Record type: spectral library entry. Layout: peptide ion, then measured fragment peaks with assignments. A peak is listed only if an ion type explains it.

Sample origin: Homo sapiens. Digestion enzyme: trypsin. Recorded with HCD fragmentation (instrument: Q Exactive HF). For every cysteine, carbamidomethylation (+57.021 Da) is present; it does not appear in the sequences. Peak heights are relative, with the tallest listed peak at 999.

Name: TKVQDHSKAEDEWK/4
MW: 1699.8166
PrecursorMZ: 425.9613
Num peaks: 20
129.102 999 y_1-H2O
130.086 144 y_1-NH3
147.112 165 y_1
159.091 352 immonium W
212.138 42 b_2-H2O
230.150 55 b_2
237.123 42 b_6 3+
316.165 35 y_2-NH3
333.191 140 y_2
444.219 65 y_3-H2O
462.234 42 y_3
491.230 46 y_12 3+
565.265 44 y_9 2+
577.257 44 y_4
622.776 36 y_10 2+
677.803 31 y_11-H2O 2+
678.297 72 y_11-NH3 2+
706.303 34 y_5
777.338 68 y_6
992.462 31 y_8
P(correct): 0.99

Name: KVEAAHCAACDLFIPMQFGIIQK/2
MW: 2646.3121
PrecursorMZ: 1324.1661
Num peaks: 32
242.150 123 int. IQ
257.161 116 y_2-H2O
258.144 165 y_2-NH3
275.172 169 y_2
357.159 308 int. PMQ
388.256 261 y_3
499.288 77 b_5
501.340 75 y_4
504.227 97 int. PMQF
558.362 260 y_5
561.250 159 int. PMQFG
608.352 101 a_6
636.348 229 b_6
674.333 306 int. PMQFGI
705.431 216 y_6
737.334 95 b_13 2+
793.874 74 b_14 2+
796.377 152 b_7
816.464 63 y_7-NH3
833.491 75 y_7
867.415 121 b_8
938.451 144 b_9
1044.559 87 y_9-NH3
1061.582 999 y_9
1174.668 119 y_10
1213.509 182 b_11
1326.590 157 b_12
1434.821 65 y_12
1445.664 67 a_13
1473.664 371 b_13
1558.755 117 a_14
1586.748 865 b_14
P(correct): 0.99